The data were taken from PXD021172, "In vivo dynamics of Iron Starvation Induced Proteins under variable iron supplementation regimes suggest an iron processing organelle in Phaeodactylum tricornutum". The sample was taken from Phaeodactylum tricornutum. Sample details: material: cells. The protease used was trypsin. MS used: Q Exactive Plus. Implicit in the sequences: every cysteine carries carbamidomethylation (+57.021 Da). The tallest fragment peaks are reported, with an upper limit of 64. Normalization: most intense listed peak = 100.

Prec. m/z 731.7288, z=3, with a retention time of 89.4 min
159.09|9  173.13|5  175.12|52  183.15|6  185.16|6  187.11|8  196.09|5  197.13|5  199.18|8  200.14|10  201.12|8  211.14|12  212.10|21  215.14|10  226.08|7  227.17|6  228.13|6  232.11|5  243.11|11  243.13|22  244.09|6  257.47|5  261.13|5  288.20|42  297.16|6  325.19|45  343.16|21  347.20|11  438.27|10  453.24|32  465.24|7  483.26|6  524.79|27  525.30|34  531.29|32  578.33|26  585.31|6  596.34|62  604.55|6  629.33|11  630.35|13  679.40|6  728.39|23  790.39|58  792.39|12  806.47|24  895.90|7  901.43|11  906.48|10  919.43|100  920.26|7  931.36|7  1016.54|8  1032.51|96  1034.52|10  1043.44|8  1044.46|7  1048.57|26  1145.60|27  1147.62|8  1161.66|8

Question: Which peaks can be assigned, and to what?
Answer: 175.12 y1 +R, 288.20 y2 +L, 531.29 y4 +NE, 630.35 y5 +V, 790.39 y6 +C, 919.43 y7 +E, 1032.51 y8 +L, 1145.60 y9 +L, 211.14 b2 +LP, 325.19 b3 +N, 438.27 b4 +I, 525.30 b5 +S, 596.34 b6 +A, 806.47 b8 +PL, 1048.57 b10 +NQ, 1161.66 b11 +L, 901.43 y7-18, 578.33 b6-18, 183.15 a2, 173.13 internal-IS-28, 199.18 internal-LL-28, 200.14 internal-NI-28, 201.12 internal-IS, 212.10 internal-PN, 215.14 internal-LE-28, 226.08 internal-NE-18, 227.17 internal-LL, 228.13 internal-NI, 243.11 internal-NQ, 243.13 internal-LE, 244.09 internal-NE, 343.16 internal-VNE, 453.24 internal-PLNQ, 483.26 internal-PNISA

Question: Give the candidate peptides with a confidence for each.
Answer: {"LPNISAPLNQLLECVNELR": "99%"}

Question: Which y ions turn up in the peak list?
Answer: y1, y2, y4, y5, y6, y7, y8 and y9.

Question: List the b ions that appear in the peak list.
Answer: b2, b3, b4, b5, b6, b8, b10 and b11.

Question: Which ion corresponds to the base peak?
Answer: The identity of the m/z 919.43 peak is y7: the last 7 residues (ECVNELR), charge 1+.

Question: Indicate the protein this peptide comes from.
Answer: Isocitrate dehydrogenase (NADP(+)) (PHATRDRAFT_45017, B7FVA8), residues 153 to 171.